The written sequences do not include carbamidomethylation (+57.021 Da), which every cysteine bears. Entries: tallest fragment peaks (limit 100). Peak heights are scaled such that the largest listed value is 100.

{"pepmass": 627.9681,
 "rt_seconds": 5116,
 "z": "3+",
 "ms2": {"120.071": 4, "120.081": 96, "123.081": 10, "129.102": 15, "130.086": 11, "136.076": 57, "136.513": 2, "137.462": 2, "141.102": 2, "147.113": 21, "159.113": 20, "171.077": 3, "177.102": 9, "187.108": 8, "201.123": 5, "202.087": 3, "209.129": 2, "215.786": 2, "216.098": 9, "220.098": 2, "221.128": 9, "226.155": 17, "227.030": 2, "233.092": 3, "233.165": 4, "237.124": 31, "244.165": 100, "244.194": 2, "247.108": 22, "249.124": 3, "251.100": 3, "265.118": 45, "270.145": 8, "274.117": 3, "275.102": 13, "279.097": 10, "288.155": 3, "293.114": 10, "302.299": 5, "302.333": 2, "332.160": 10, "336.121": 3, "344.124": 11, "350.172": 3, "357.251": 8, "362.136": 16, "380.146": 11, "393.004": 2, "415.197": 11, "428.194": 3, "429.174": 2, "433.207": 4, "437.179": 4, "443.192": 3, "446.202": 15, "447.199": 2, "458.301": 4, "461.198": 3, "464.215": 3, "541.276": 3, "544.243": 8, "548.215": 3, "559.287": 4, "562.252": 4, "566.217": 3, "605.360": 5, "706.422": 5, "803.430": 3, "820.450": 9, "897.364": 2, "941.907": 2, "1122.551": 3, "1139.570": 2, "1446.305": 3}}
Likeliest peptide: EYSVTYDGFNTFTIPK
P(correct): 99%
Mods: none; Chemical formula: C88H124N18O28; Mass error: -0.4 ppm; Matched intensity: 74%; Bond coverage: 10 of 15; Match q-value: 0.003; Peptide ends: one end was not made by the enzyme; Order not shown by the fragments: E1-Y2, V4-Y6, D7-F9
Annotated peaks: {"147.113": "y1", "244.165": "y2", "357.251": "y3", "458.301": "y4", "605.360": "y5", "706.422": "y6", "820.450": "y7", "1139.570": "y10", "293.114": "b2", "380.146": "b3", "129.102": "y1-H2O", "130.086": "y1-NH3", "226.155": "y2-H2O", "803.430": "y7-NH3", "1122.551": "y10-NH3", "275.102": "b2-H2O", "362.136": "b3-H2O", "461.198": "b4-H2O", "562.252": "b5-H2O", "897.364": "b8-H2O", "265.118": "a2", "159.113": "internal SV-CO", "187.108": "internal SV", "201.123": "internal VT", "216.098": "internal NT", "221.128": "internal TF-CO", "233.092": "internal YS-H2O", "249.124": "internal TF", "251.100": "internal YS", "270.145": "internal SVT-H2O", "279.097": "internal YD", "288.155": "internal SVT", "332.160": "internal YSV-H2O", "336.121": "internal YDG", "350.172": "internal YSV", "464.215": "internal NTFT", "120.081": "Imm-F", "136.076": "Imm-Y"}

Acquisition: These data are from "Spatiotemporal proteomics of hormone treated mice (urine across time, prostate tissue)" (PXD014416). The sample analysed here came from Mus musculus. The proteins were cleaved with trypsin. Fragmentation by HCD; spectra measured on Q Exactive.